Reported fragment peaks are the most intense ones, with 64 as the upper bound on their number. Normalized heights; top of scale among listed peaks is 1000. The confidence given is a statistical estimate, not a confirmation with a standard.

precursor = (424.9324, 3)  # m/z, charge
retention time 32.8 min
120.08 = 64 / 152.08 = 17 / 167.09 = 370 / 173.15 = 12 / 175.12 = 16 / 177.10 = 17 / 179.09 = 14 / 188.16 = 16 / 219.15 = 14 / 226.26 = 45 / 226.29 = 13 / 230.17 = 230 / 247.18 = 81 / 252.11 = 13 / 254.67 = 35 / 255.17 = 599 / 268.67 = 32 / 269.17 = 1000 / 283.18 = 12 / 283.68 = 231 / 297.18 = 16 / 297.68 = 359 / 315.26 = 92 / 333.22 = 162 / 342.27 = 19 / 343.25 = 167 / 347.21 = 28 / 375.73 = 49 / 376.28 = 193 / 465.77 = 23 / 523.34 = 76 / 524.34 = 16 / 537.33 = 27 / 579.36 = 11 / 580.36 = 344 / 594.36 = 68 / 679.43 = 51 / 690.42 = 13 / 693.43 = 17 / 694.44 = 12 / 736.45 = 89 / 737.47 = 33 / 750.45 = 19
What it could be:
- [+229.1629]-IH[+57.0215]GVGFK[+229.1629] 90%
Modifications: a TMT 6/10/11-plex tag on the N-terminus, carbamidomethylation on H2 and a TMT 6/10/11-plex tag on K7
Error: -0.2 ppm
Bond coverage: 6 of 6
Species: Homo sapiens
Neutral mass: 1271.775 Da
Peaks accounted for: 120.08: Imm-F, 230.17: tag ion, 252.11: internal H[+57.0215]G, 269.17: b2++, 297.68: b3++, 315.26: a1, 343.25: b1, 347.21: b4++, 375.73: b5++, 376.28: y1, 465.77: y6++, 523.34: y2, 537.33: b2, 580.36: y3, 594.36: b3, 679.43: y4, 693.43: b4, 736.45: y5, 750.45: b5

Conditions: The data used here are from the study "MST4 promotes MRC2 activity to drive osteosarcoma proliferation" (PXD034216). Species sampled: Homo sapiens. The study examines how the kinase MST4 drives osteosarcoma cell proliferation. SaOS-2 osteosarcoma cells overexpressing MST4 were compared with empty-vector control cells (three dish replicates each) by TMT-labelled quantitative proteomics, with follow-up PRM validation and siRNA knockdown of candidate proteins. Experimental condition: strain: SaOS-2; material: osteosarcoma cells; tmt mix: MST4 overexpression and empty vector control, three replicates each. The protease here was trypsin. The mass spectrometer used was Orbitrap Fusion, with HCD as the fragmentation method.